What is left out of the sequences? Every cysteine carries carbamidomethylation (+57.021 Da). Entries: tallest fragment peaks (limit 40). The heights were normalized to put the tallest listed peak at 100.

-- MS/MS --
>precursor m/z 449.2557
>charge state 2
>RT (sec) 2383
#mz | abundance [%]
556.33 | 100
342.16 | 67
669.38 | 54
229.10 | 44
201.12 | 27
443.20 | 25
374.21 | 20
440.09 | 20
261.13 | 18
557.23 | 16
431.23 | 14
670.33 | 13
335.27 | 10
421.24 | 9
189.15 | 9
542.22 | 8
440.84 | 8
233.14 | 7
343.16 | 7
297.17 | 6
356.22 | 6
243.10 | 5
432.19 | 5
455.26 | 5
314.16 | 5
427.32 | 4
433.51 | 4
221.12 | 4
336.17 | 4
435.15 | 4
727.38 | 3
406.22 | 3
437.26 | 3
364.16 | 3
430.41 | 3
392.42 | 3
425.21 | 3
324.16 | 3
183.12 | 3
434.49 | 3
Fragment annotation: {"243.10": "y2+", "356.22": "y3+", "443.20": "y4+", "556.33": "y5+", "669.38": "y6+", "335.27": "y6++", "229.10": "b2+", "342.16": "b3+", "455.26": "b4+", "542.22": "b5+", "425.21": "y4-H2O+", "324.16": "b3-H2O+", "437.26": "b4-H2O+", "201.12": "a2+", "314.16": "a3+", "427.32": "a4+", "440.09": "precursor-H2O++", "557.23": "y5+ isotope", "670.33": "y6+ isotope"}
Plausible peptides:
* DLIISISH (0.99)
Calculated monoisotopic mass: 896.4967 Da
Share of listed intensity explained: 75%
Bonds covered: 5 of 7
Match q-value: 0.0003
Neutral mass: 896.497 Da
Peptide ends: one end was not made by the enzyme
Order not fixed by the main ion series: D1-L2, S7-H8

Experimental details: The sample: run type: standard; material: synthetic tryptic peptide pool. Instrument and fragmentation method: Orbitrap Fusion ETD, CID. Expect fragment mass errors of up to 0.5 m/z. These are synthetic peptides, not a digest.